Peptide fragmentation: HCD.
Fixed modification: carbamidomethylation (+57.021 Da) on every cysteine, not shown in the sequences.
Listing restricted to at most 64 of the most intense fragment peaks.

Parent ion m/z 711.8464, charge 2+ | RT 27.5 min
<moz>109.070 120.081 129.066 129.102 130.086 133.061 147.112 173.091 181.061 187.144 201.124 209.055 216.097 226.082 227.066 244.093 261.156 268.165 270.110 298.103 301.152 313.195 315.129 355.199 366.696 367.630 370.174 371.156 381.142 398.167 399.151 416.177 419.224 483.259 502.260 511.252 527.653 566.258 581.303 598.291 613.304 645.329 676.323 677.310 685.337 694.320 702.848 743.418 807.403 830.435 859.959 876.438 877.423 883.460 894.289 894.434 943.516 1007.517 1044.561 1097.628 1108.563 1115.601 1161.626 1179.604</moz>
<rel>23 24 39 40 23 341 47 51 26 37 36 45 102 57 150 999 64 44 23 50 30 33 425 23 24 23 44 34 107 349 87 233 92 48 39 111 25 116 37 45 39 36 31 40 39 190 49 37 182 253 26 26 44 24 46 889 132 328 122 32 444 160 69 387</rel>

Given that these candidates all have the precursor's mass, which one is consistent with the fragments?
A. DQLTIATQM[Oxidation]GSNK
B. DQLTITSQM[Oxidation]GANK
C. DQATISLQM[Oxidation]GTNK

The answer is C, DQATISLQM[Oxidation]GTNK. Series b and y, matched ions: 4 for A, 4 for B and 13 for C.

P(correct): 0.99
Fragment matches:
| m/z | ion |
|---|---|
| 147.112 | y1 |
| 261.156 | y2 |
| 419.224 | y4 |
| 566.258 | y5 |
| 694.320 | y6 |
| 807.403 | y7 |
| 894.434 | y8 |
| 1007.517 | y9 |
| 1108.563 | y10 |
| 1179.604 | y11 |
| 244.093 | b2 |
| 315.129 | b3 |
| 416.177 | b4 |
| 129.102 | y1-H2O |
| 130.086 | y1-NH3 |
| 502.260 | y5-CH4SO |
| 830.435 | y8-CH4SO |
| 943.516 | y9-CH4SO |
| 1044.561 | y10-CH4SO |
| 1115.601 | y11-CH4SO |
| 581.303 | y11-H2O^2 |
| 645.329 | y12-H2O^2 |
| 226.082 | b2-H2O |
| 227.066 | b2-NH3 |
| 298.103 | b3-NH3 |
| 398.167 | b4-H2O |
| 399.151 | b4-NH3 |
| 511.252 | b5-H2O |
| 216.097 | a2 |
| 702.848 | precursor-H2O^2 |
| 173.091 | int(AT) |
| 201.124 | int(IS) |
| 301.152 | int(QAT) |